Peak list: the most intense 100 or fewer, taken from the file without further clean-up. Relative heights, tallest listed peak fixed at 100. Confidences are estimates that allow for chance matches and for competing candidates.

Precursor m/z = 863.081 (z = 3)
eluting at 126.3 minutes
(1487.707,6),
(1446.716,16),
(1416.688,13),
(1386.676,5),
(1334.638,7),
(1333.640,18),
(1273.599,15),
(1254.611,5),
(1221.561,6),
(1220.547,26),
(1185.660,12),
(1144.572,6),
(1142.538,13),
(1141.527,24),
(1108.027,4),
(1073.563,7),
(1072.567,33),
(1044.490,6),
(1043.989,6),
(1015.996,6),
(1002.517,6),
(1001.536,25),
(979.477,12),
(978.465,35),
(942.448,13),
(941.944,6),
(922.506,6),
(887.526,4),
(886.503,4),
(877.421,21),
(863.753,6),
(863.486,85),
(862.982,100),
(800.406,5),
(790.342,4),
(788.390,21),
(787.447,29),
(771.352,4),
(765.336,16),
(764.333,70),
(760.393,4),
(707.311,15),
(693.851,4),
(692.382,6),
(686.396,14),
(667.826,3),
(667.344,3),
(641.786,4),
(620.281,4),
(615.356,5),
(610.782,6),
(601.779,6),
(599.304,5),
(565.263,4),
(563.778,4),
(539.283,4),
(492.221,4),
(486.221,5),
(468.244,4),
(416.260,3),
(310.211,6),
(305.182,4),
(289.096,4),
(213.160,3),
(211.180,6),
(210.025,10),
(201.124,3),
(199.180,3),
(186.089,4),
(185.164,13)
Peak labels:
mz,ion
201.124,LS internal
492.221,y(4)
601.779,b(10)-H2O²⁺
610.782,b(10)²⁺
620.281,y(5)
707.311,y(6)
764.333,y(7)
765.336,y(7) isotope
877.421,y(8)
978.465,y(9)
979.477,y(9) isotope
1141.527,y(10)
1142.538,y(10) isotope
1220.547,b(10)
1254.611,y(11)
1333.640,b(11)
1334.638,b(11) isotope
1446.716,b(12)
Best hit: FRELSQQDSEILYTLGSQMADR
Probability correct: 90%
Modifications: none; Formula: C110H175N31O39S; Explained intensity: 35%; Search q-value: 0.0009; Stretches of unproven order: F1-E10, M19-R22

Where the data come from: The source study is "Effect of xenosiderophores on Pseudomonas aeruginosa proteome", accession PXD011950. The sample material stems from Pseudomonas aeruginosa PAO1. Sample details: strain: PAO1; material: cell lysate; medium: iron-starvation medium. Proteins were cut into peptides with trypsin. Instrument of acquisition: Q Exactive.